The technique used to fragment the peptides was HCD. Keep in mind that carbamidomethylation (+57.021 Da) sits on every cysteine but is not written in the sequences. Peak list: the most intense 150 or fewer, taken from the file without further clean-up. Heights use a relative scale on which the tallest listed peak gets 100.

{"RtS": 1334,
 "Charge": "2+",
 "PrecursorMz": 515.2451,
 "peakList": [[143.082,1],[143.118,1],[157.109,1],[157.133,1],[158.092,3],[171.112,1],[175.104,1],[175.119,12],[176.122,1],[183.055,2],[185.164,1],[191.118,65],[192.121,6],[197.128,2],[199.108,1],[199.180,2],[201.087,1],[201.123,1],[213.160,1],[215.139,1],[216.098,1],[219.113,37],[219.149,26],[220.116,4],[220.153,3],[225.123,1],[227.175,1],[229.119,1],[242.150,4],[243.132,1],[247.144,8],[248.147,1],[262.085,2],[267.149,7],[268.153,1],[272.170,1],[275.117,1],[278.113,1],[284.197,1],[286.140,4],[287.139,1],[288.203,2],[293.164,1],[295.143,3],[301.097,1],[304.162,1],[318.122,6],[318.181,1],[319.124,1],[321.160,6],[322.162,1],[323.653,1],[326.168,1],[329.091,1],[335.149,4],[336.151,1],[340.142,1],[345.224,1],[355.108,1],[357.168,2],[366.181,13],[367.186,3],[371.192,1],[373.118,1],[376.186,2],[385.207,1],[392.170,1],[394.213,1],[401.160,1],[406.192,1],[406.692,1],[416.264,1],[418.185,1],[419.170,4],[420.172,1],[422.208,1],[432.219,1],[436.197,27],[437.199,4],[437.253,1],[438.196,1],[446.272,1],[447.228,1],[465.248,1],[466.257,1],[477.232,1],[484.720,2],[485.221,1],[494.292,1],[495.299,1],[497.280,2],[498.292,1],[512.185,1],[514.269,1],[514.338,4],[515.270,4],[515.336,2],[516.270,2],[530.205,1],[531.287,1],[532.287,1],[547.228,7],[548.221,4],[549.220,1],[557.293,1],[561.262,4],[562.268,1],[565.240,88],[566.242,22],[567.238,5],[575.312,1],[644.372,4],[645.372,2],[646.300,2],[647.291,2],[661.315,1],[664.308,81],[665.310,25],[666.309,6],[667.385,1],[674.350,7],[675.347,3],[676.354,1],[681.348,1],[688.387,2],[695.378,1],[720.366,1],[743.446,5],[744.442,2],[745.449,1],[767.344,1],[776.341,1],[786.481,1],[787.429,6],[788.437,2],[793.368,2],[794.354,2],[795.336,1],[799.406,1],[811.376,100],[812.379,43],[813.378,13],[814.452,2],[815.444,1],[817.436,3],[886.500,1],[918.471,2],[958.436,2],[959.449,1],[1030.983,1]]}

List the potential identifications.
* AFFVQ(deam)TCR, 99%

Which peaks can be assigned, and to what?
y6 (811.38), y4 (565.24), y5 (664.31), a2 (191.12), y6 M+1 (812.38), b2 (219.11), y3 (436.20), int FV-CO (219.15), y5 M+1 (665.31), y4 M+1 (566.24), y6 M+2 (813.38), b3 (366.18), y1 (175.12), int FV (247.14), y4-H2O (547.23), int FF-CO (267.15), a2 M+1 (192.12), y5 M+2 (666.31), y2-NH3 (318.12), y3 M+1 (437.20), y3-NH3 (419.17), y2 (335.15), b2 M+1 (220.12), int FF (295.14), y1-NH3 (158.09), int FV-CO M+1 (220.15), b3 M+1 (367.19), y6-H2O (793.37), y7 (958.44), int TC (262.09), y6-NH3 (794.35), y5-H2O (646.30), int FVQ(deam) (376.19), int FV M+1 (248.15), int VQ(deam) (229.12), y3-H2O (418.19), int VQ(deam)-CO (201.12), y6²⁺ (406.19), int FFV (394.21), a4 (437.25), b4 (465.25), int FF-CO M+1 (268.15), int FVQ(deam)T (477.23), y6²⁺ M+1 (406.69), y2 M+1 (336.15), y1-H2O (157.11), y5-H2O²⁺ (323.65), y1 M+1 (176.12), y2-NH3 M+1 (319.12), y3-NH3 M+1 (420.17)

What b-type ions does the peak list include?
b2, b3 and b4.